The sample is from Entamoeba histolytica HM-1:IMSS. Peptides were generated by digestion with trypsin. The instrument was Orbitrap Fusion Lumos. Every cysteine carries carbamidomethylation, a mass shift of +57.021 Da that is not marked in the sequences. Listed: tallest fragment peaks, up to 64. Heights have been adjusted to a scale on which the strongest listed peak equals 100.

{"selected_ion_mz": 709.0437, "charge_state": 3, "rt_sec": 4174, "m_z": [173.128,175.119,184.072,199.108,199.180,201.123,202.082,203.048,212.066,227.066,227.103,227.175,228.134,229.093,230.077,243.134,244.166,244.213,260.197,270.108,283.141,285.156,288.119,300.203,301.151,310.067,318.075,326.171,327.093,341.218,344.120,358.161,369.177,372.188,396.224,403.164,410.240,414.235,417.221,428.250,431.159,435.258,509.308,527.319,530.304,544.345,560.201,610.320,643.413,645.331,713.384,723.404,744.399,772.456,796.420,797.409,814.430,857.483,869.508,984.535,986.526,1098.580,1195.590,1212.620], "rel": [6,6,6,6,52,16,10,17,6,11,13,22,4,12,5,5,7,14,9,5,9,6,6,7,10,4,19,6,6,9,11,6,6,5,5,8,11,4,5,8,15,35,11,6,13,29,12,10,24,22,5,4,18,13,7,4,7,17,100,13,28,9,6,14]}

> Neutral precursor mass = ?
The expression (m/z − 1.00728) × 3 evaluates to 2124.109 Da.

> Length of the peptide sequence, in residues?
Its length is 20 residues.

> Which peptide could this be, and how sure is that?
LINSVADTVNNDPEVGNLLK
How sure: 99%

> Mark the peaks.
869.508 y8+ | 199.180 a2+ | 435.258 y8++ | 544.345 y5+ | 643.413 y6+ | 227.175 b2+ | 201.123 internal TV | 1212.620 y11+ | 227.103 internal PE | 984.535 y9+ | 772.456 y7+ | 229.093 internal NN | 344.120 internal NND | 410.240 b4-H2O+ | 509.308 b5-H2O+ | 202.082 internal NS | 301.151 internal NSV | 610.320 internal PEVGNL | 283.141 internal NSV-H2O | 341.218 b3+ | 260.197 y2+ | 1098.580 y10+ | 428.250 b4+ | 814.430 b8+ | 796.420 b8-H2O+ | 244.166 y4++ | 1195.590 y11-NH3+ | 199.108 internal PE-CO | 527.319 b5+ | 288.119 internal ADT | 326.171 internal PEV | 285.156 internal GNL | 173.128 internal TV-CO | 184.072 internal NS-H2O | 230.077 internal ND | 713.384 b7+ | 270.108 internal ADT-H2O | 372.188 internal NSVA | 414.235 internal INSV | 228.134 internal IN | 797.409 b8-NH3+

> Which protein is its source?
Alpha-1,4 glucan phosphorylase (EHI_138380, C4M3I0), residues 653 to 672; the same sequence is also encoded elsewhere (other genes: 1).

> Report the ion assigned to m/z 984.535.
You are looking at y9+ at m/z 984.535, which corresponds to the last 9 residues (DPEVGNLLK), charge 1+.